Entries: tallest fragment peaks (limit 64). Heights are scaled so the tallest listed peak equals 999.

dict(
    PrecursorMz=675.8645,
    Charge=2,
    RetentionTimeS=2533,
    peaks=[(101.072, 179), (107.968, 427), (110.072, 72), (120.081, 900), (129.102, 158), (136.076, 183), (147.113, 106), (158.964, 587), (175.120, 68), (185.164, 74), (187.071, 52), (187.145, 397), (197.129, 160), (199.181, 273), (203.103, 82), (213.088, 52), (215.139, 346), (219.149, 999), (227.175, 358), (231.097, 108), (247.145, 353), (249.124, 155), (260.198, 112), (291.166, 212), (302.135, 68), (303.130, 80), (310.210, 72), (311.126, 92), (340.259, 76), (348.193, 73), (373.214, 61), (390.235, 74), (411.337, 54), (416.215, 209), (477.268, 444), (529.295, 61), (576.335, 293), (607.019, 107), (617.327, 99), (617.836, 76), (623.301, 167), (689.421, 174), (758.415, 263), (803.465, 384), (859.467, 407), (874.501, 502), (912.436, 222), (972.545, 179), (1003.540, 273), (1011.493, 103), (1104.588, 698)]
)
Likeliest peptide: VFTEANLVSVGSK - confident, 99%
PTMs: none; Elemental formula: C60H99N15O20; Monoisotopic mass: 1349.7191 Da; Mass error: -3.4 ppm; Explained intensity: 53%; Backbone bonds with an ion: 10 of 12; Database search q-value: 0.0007; Source protein: Midasin (MDN1, Q9NU22); Location: 2644-2656
Fragment assignments:
120.08 → F immonium
129.10 → y1-H2O+
147.11 → y1+
203.10 → internal TE-CO
213.09 → internal TE-H2O
219.15 → a2+
231.10 → internal TE
247.15 → b2+
249.12 → internal FT
291.17 → y3+
302.14 → internal TEA
348.19 → b3+
390.24 → y4+
477.27 → y5+
576.34 → y6+
617.33 → y12-H2O++
689.42 → y7+
803.47 → y8+
874.50 → y9+
1003.54 → y10+
1104.59 → y11+

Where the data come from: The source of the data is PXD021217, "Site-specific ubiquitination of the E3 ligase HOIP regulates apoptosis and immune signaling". Taxon: Homo sapiens. Sample conditions: strain: HEK293T; material: cells; extract: GST-linear TUBE pulldown, in-gel tryptic digest. Proteolysis was carried out with trypsin. Precursors were fragmented using HCD; instrument: Q Exactive.